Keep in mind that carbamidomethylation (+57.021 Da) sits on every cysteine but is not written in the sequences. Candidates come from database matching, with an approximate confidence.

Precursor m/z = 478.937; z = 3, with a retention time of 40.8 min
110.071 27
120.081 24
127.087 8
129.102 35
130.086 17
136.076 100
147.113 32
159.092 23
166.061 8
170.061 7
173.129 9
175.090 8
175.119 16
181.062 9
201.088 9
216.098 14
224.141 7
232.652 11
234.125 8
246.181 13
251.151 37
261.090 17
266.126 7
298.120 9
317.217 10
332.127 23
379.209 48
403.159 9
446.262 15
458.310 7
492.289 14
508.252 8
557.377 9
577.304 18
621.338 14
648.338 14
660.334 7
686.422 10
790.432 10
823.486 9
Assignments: y1 at 175.119, y4 at 458.310, y5 at 557.377, y6 at 686.422, y7 at 823.486, H immonium at 110.071
ID: LPCQLHEVIVAR
Probability correct: 90%
PTMs: only the fixed ones; Theoretical neutral mass: 1433.7813 Da; Explained intensity: 11%; Bond coverage: 5 of 11; Protein: Calpain-2 catalytic subunit (CAPN2, P06814); Location: 360-371; Taxon: Oryctolagus cuniculus; Precursor neutral mass: 1433.789 Da
Apparently also in the isolation window: IHQIEYAMEAVK, 3+, precursor 477.91. Ions: y1 at 147.113, y2 at 246.181, b2 at 251.151, y3 at 317.217, b3 at 379.209, y4 at 446.262, y5 at 577.304, b5 at 621.338, y6 at 648.338

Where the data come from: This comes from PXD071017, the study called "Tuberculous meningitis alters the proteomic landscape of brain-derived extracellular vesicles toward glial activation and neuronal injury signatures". The material is from Oryctolagus cuniculus. Brain-derived extracellular vesicles were isolated from young rabbits with tuberculous meningitis (Mycobacterium tuberculosis infection) and from age-matched uninfected controls. Label-free proteomics compared the EV protein content between infected and uninfected animals, with 5 animals per group. Experimental condition: material: brain-derived extracellular vesicles. The protein sample was treated with trypsin for digestion. Instrument = Orbitrap Exploris 240.